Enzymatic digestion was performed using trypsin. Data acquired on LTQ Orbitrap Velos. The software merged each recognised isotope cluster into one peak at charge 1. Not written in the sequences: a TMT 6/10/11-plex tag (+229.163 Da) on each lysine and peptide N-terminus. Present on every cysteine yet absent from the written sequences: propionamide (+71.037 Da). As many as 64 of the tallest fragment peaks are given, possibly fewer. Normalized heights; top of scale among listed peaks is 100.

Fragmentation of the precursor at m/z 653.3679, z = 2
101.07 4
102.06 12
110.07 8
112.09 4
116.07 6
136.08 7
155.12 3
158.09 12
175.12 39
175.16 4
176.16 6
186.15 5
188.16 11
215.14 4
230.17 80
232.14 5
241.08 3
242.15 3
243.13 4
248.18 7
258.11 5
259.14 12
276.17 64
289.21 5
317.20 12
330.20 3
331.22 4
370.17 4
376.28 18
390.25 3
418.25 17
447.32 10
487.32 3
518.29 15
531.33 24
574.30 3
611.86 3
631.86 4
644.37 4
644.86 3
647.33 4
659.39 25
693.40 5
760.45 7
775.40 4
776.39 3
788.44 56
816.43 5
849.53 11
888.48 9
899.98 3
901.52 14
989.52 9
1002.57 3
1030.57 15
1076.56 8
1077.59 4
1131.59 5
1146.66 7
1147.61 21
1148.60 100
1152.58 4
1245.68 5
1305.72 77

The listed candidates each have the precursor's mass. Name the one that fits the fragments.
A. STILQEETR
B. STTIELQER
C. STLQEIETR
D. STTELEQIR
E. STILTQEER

Choice C (STLQEIETR).

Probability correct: 0.90
Assigned peaks: {"101.07": "Imm-Q", "102.06": "Imm-E", "112.09": "Imm-R-NH3", "158.09": "y1-NH3", "175.12": "y1", "215.14": "int(TL)", "230.17": "intact tag", "242.15": "int(LQ)", "243.13": "int(EI)", "258.11": "int(QE)", "259.14": "y2-NH3", "276.17": "y2", "289.21": "a1", "317.20": "b1", "390.25": "a2", "418.25": "b2", "518.29": "y4", "531.33": "b3", "644.86": "p-NH3(2+)", "647.33": "y5", "659.39": "b4", "760.45": "a5", "775.40": "y6", "788.44": "b5", "888.48": "y7", "901.52": "b6", "989.52": "y8", "1002.57": "a7", "1030.57": "b7", "1305.72": "p"}